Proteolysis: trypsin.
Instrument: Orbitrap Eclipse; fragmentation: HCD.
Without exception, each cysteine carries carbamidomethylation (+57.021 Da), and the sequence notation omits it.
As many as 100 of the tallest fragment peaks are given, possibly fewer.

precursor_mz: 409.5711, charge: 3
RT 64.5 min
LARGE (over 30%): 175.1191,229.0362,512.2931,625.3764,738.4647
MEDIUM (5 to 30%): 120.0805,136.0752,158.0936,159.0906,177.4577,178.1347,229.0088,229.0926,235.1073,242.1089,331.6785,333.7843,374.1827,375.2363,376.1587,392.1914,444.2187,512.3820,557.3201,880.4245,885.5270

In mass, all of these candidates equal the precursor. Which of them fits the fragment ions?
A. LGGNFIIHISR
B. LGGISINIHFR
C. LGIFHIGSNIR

Option A, LGGNFIIHISR.

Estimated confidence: 99%
Peak identities: y1 175.1191; y3 375.2363; y4 512.2931; y5 625.3764; y6 738.4647; y7 885.5270; y10++ 557.3201; y1-NH3 158.0936; int GGN 229.0926; int GGNF 376.1587; Imm-F 120.0805